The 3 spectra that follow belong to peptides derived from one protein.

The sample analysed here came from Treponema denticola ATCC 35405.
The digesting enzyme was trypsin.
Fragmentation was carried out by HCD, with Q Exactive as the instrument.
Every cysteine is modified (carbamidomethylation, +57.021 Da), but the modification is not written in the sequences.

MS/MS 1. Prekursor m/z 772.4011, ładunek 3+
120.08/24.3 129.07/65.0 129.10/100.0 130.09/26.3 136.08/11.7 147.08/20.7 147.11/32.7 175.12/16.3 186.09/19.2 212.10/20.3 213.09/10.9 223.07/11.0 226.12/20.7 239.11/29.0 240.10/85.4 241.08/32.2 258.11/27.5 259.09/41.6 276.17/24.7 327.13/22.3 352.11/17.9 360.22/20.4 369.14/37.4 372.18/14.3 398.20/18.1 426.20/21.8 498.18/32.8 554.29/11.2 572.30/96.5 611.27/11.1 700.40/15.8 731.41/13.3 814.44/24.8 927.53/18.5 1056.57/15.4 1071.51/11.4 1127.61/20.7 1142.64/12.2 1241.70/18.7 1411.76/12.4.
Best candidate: EQEEIFKGQVAELNKPDNVK
ID confidence: 0.99
Ion assignments:
120.08: immonium F
129.10: y1-H2O+
130.09: y1-NH3+
147.11: y1+
186.09: internal-GQ
213.09: internal-PD
240.10: b2-H2O+
241.08: b2-NH3+
258.11: b2+
259.09: internal-EE
276.17: internal-FK
327.13: internal-PDN
360.22: y3+
369.14: b3-H2O+
372.18: internal-EEI
426.20: internal-PDNV
498.18: b4-H2O+
554.29: y5-H2O+
572.30: y5+
611.27: b5-H2O+
700.40: y6+
814.44: y7+
927.53: y8+
1056.57: y9+
1071.51: b9-H2O+
1127.61: y10+
1411.76: y13+

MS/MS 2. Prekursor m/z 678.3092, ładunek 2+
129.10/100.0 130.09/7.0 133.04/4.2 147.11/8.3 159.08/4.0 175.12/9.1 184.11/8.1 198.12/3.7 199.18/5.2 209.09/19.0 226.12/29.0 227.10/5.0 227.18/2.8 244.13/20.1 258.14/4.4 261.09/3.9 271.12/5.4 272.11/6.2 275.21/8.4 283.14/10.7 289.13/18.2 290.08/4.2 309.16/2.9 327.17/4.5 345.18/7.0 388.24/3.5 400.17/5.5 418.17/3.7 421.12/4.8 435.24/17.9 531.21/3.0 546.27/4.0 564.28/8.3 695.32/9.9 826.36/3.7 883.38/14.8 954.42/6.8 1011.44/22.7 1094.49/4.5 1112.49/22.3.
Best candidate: DKTGAGMMECKK
ID confidence: 0.99
Ion assignments:
129.10: y1-H2O+
130.09: y1-NH3+
133.04: immonium C(cam)
147.11: y1+
159.08: internal-TG
226.12: b2-H2O+
227.10: b2-NH3+
244.13: b2+
261.09: internal-ME
275.21: y2+
289.13: internal-CK
290.08: internal-EC
327.17: b3-H2O+
345.18: b3+
421.12: internal-MEC
435.24: y3+
546.27: y4-H2O+
564.28: y4+
695.32: y5+
826.36: y6+
883.38: y7+
954.42: y8+
1011.44: y9+
1094.49: y10-H2O+
1112.49: y10+

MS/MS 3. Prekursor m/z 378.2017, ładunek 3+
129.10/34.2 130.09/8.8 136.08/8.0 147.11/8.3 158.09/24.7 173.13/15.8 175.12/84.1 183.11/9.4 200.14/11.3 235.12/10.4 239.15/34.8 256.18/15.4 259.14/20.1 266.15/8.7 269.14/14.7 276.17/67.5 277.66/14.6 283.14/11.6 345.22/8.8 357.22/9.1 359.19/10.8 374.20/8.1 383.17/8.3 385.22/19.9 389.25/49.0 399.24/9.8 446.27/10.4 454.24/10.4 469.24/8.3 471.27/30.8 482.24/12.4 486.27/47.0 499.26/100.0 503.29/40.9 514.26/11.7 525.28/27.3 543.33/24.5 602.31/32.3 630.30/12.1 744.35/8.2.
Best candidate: VRENMNLTR
ID confidence: 0.99
Ion assignments:
158.09: y1-NH3+
175.12: y1+
239.15: b2-NH3+
256.18: b2+
259.14: y2-NH3+
276.17: y2+
357.22: a3+
385.22: b3+
389.25: y3+
471.27: a4+
482.24: b4-NH3+
486.27: y4-NH3+
499.26: b4+
503.29: y4+
602.31: a5+
630.30: b5+
744.35: b6+

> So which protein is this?
Elongation factor Ts (tsf, P61339).

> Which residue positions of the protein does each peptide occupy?
DKTGAGMMECKK (13-24), VRENMNLTR (122-130), EQEEIFKGQVAELNKPDNVK (202-221).

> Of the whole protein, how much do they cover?
Coverage: 41 of 280 residues, 15%.